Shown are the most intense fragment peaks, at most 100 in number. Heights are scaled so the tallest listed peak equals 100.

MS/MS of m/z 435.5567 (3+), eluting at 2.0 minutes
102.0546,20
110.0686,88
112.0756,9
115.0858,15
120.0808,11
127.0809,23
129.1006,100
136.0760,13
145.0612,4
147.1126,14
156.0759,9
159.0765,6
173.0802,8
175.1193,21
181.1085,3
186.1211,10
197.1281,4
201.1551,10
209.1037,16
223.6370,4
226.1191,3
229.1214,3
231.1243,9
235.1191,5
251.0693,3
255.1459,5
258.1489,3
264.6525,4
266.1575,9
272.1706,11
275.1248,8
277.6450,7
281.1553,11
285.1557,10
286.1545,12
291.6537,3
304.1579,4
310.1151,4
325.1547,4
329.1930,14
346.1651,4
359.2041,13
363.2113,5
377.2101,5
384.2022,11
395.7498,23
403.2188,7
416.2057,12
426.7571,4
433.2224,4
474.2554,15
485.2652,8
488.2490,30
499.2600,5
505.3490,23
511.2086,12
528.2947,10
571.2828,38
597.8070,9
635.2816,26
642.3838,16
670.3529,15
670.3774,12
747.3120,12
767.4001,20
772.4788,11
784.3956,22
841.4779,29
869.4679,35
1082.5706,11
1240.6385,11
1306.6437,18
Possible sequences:
1. KHHAPVM(ox)ESPR (prob. 99%)
Formula: C55H89N19O16S
Matched intensity: 39%
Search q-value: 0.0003
Observed mass: 1303.648 Da
Order not shown by the fragments: K1-H2
Assignments: imm(E) at 102.0546 | imm(H) at 110.0686 | y1 at 175.1193 | b4-NH3(2+) at 229.1214 | y2-NH3 at 255.1459 | b2 at 266.1575 | y2 at 272.1706 | b5-NH3(2+) at 277.6450 | b5(2+) at 286.1545 | y3 at 359.2041 | y7-CH4SO(2+) at 384.2022 | b3 at 403.2188 | y7(2+) at 416.2057 | b4 at 474.2554 | y4 at 488.2490 | y5-CH4SO at 571.2828 | y5 at 635.2816 | a6 at 642.3838 | y6-CH4SO at 670.3529 | b6 at 670.3774 | y7-CH4SO at 767.4001

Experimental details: Digestion protease: trypsin.